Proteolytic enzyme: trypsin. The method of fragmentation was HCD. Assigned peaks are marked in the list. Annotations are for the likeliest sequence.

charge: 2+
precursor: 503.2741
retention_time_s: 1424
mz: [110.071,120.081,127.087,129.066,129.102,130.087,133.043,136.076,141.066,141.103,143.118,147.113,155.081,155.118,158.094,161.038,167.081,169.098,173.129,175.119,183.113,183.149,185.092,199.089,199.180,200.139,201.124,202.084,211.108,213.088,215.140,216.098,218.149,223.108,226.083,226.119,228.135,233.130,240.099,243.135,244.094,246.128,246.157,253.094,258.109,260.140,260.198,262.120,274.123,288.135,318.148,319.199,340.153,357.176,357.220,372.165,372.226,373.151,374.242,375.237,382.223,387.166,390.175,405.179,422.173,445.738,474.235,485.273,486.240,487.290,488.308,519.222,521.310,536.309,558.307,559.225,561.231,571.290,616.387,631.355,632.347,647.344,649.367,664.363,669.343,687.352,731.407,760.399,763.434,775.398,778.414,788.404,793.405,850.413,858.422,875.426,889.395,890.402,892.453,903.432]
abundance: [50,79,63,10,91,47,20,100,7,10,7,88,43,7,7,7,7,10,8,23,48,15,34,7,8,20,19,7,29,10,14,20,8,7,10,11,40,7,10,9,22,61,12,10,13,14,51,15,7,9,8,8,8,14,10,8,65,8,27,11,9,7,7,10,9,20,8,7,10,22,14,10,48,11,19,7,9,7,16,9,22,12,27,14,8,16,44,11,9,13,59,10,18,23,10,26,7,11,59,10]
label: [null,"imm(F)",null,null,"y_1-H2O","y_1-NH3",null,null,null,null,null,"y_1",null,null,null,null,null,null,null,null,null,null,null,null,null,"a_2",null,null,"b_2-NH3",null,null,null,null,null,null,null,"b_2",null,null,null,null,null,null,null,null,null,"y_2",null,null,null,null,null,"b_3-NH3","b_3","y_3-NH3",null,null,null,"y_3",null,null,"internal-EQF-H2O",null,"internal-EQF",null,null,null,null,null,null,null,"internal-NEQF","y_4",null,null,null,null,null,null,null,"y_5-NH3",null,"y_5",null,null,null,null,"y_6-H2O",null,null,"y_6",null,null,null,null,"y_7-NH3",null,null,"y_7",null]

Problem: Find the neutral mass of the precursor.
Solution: Take the m/z, subtract 1.00728, multiply what remains by 2, and you get 1004.534 Da.

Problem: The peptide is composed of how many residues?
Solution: Its length is 8 residues.

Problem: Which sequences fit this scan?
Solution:
1. LNEQFNLK (confidence 99%)
Further peaks fit a co-eluting peptide: GPYEWPGAK/2 at m/z 502.75, with 155.08 = b_2, 218.15 = y_2, 318.15 = b_3, 372.23 = y_4, 558.31 = y_5, 687.35 = y_6, 850.41 = y_7